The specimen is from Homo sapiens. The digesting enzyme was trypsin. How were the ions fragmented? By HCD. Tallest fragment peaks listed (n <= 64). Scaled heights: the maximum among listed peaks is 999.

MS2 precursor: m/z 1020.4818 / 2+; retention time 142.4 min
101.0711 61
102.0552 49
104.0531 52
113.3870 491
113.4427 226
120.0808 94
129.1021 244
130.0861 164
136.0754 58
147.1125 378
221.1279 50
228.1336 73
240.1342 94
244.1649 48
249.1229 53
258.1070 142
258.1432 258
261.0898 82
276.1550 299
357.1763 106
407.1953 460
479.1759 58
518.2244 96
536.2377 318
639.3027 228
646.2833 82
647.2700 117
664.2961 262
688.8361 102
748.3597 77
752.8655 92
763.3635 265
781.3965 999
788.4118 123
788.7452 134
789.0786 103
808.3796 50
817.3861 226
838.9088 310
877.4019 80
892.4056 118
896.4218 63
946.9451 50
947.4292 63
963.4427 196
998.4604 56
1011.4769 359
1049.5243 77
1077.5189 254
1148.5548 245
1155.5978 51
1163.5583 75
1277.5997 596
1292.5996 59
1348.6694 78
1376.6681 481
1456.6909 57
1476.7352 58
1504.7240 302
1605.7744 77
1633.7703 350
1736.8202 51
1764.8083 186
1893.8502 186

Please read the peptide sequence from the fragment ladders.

Precursor m/z = 1020.4818, charge = 2+, neutral mass = 2038.949 Da.

The y ions, taken from the C-terminus, build up from water plus a proton (19.018):
y1 147.1125: +128.0947 = K
y2 276.1550: +129.0425 = E
y3 407.1953: +131.0403 = M
y4 536.2377: +129.0424 = E
y5 664.2961: +128.0584 = Q
y6 763.3635: +99.0674 = V
y7 892.4056: +129.0421 = E
y8 963.4427: +71.0371 = A
y10 1163.5583: +200.1156 = a gap that fits L/I + S, or T + V (order open)
y11 1292.5996: +129.0413 = E
Mass difference, last y ion to MH+: 747.36 = an unresolved gap

b series (read from the N-terminus; start 1.007, a proton):
b2 249.1229: +248.1156 = a gap that fits F + T (order open)
b4 479.1759: +230.0530 = perhaps D + D
b6 748.3597: +269.1838 = a gap that fits L/I + R (order open)
b7 877.4019: +129.0422 = E
b9 1077.5189: +200.1170 = a gap that fits L/I + S, or T + V (order open)
b10 1148.5548: +71.0359 = A
b11 1277.5997: +129.0449 = E
b12 1376.6681: +99.0684 = V
b13 1504.7240: +128.0559 = Q
b14 1633.7703: +129.0463 = E
b15 1764.8083: +131.0380 = M
b16 1893.8502: +129.0419 = E
Final b -> MH+ less water: 128.10 = K

Sequence with mass gaps: {248.1156}{230.0530}{269.1838}E{200.1170}AEVQEMEK.

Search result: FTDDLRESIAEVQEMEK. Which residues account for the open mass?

Gap 248.1156 -> FT (248.116)
Gap 230.0530 -> DD (230.054)
Gap 269.1838 -> LR (269.185)
Gap 200.1170 -> SI (200.116)
Total: 2038.952 Da calculated, 2038.949 Da from the precursor.

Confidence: almost certain, 99%
Labelled peaks:
* 101.0711 = immonium Q
* 102.0552 = immonium E
* 104.0531 = immonium M
* 120.0808 = immonium F
* 129.1021 = y1-H2O
* 130.0861 = y1-NH3
* 147.1125 = y1
* 221.1279 = a2
* 228.1336 = int VQ
* 249.1229 = b2
* 258.1070 = int QE
* 258.1432 = y2-H2O
* 261.0898 = int EM
* 276.1550 = y2
* 357.1763 = int EVQ
* 407.1953 = y3
* 479.1759 = b4
* 518.2244 = y4-H2O
* 536.2377 = y4
* 639.3027 = b11^2+
* 646.2833 = y5-H2O
* 647.2700 = y5-NH3
* 664.2961 = y5
* 688.8361 = b12^2+
* 748.3597 = b6
* 752.8655 = b13^2+
* 763.3635 = y6
* 781.3965 = y13^2+
* 808.3796 = b14-H2O^2+
* 817.3861 = b14^2+
* 838.9088 = y14^2+
* 877.4019 = b7
* 892.4056 = y7
* 896.4218 = y15^2+
* 946.9451 = y16^2+
* 947.4292 = b16^2+
* 963.4427 = y8
* 1011.4769 = precursor-H2O^2+
* 1049.5243 = a9
* 1077.5189 = b9
* 1148.5548 = b10
* 1163.5583 = y10
* 1277.5997 = b11
* 1292.5996 = y11
* 1348.6694 = a12
* 1376.6681 = b12
* 1476.7352 = a13
* 1504.7240 = b13
* 1605.7744 = a14
* 1633.7703 = b14
* 1736.8202 = a15
* 1764.8083 = b15
* 1893.8502 = b16